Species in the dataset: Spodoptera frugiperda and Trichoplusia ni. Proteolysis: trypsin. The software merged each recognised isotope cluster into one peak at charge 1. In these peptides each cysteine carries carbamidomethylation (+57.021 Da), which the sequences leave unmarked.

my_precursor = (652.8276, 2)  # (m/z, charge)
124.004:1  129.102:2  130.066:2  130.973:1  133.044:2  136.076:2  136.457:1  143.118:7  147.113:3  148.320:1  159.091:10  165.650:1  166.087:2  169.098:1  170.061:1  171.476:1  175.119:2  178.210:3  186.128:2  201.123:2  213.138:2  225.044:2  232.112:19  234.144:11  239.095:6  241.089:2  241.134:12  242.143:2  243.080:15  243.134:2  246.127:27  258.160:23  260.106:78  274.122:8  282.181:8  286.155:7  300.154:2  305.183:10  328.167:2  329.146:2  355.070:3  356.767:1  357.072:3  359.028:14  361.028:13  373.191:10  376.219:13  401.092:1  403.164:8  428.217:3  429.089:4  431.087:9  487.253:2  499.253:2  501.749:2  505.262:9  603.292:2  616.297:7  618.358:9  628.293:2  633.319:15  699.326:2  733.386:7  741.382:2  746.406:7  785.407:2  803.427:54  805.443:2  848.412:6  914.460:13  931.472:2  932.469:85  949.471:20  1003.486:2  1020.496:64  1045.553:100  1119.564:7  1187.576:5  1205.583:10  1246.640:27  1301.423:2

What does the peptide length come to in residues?
12 amino acid residues.

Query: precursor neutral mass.
1303.641 Da, where the mass equals 2 times (m/z − 1.00728).

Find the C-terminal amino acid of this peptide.
Lysine, symbol K.

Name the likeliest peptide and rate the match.
1. VCIEGLQEAASK | 99%

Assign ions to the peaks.
| m/z | ion |
|---|---|
| 129.102 | y1-H2O |
| 133.044 | imm. C(cam) |
| 147.113 | y1 |
| 232.112 | a2 |
| 234.144 | y2 |
| 243.134 | int. IE |
| 246.127 | int. CI-CO |
| 260.106 | b2 |
| 274.122 | int. CI |
| 300.154 | int. IEG |
| 305.183 | y3 |
| 329.146 | int. QEA |
| 373.191 | b3 |
| 376.219 | y4 |
| 403.164 | int. CIE |
| 428.217 | int. EGLQ |
| 487.253 | y5-H2O |
| 505.262 | y5 |
| 603.292 | y11^2 |
| 616.297 | y6-NH3 |
| 633.319 | y6 |
| 746.406 | y7 |
| 785.407 | y8-H2O |
| 803.427 | y8 |
| 914.460 | y9-H2O |
| 932.469 | y9 |
| 1045.553 | y10 |
| 1187.576 | y11-H2O |
| 1205.583 | y11 |

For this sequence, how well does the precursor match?
Referenced to the computed m/z of 652.8294, the error is -2.7 ppm.